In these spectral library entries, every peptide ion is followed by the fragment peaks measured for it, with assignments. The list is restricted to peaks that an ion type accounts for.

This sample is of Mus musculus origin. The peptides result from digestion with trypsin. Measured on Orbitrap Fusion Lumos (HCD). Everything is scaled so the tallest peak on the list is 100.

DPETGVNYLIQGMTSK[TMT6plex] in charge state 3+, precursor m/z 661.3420
136.076 38 immonium Y
158.092 4 int. QG-CO
185.092 9 a2
186.087 10 int. QG
213.087 9 b2
227.103 10 int. PE
230.170 28 tag ion
242.150 8 int. IQ
250.119 6 int. NY-CO
278.114 8 int. NY
299.172 6 int. IQG
310.140 5 int. PET-H2O
324.119 5 b3-H2O
328.151 8 int. PET
342.130 10 b3
372.189 5 int. TGVN
376.276 51 y1
385.172 6 int. PETG
391.198 8 int. NYL
431.737 8 y6-H2O++
434.204 4 int. GVNY
443.178 8 b4
463.309 89 y2
482.189 8 b5-H2O
484.241 11 int. PETGV
500.200 12 b5
546.346 5 y3-H2O
564.356 100 y3
571.273 9 a6
581.258 8 b6-H2O
598.284 7 int. PETGVN
599.268 18 b6
677.386 4 y4-H2O
695.300 5 b7-H2O
695.397 24 y4
696.287 4 b7-NH3
713.311 41 b7
734.408 12 y5-H2O
752.418 87 y5
858.363 8 b8-H2O
862.466 8 y6-H2O
863.453 22 y6-NH3
876.374 53 b8
880.477 28 y6
971.448 4 b9-H2O
989.458 22 b9
990.461 24 b9 M+1
993.561 7 y7
994.564 7 y7 M+1
Certainty: confident, 99%